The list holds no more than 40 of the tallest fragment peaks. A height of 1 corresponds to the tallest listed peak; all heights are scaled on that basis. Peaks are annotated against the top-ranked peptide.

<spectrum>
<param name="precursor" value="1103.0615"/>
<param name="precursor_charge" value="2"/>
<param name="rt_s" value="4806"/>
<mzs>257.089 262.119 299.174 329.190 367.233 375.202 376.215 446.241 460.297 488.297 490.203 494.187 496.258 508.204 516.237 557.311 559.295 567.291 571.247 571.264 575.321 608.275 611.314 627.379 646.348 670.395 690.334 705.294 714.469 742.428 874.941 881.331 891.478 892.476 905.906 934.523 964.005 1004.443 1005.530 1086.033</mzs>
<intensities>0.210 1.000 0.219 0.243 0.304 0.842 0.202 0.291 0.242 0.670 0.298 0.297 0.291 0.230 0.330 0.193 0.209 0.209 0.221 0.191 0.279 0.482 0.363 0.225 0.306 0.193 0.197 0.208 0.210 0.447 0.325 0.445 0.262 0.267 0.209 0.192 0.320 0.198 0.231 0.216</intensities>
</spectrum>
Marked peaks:
496.258	y4
567.291	y5
891.478	y8
1005.530	y9
262.119	b2
375.202	b3
646.348	b6
964.005	y17-NH3++
742.428	b7-NH3
892.476	y8 M+1
Shortlist:
* FNIIASLYDYNPNLAAFMK (very likely)
Calculated monoisotopic mass: 2204.0976 Da; Observed mass: 2204.108 Da; Residues whose order the peaks leave open: F1-N2, I4-S6, L7-Y10, P12-L14, A16-K19

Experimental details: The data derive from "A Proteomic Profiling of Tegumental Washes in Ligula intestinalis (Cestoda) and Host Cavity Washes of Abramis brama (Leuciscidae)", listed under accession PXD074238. The protease here was trypsin. Measurements were performed with timsTOF Pro as the instrument.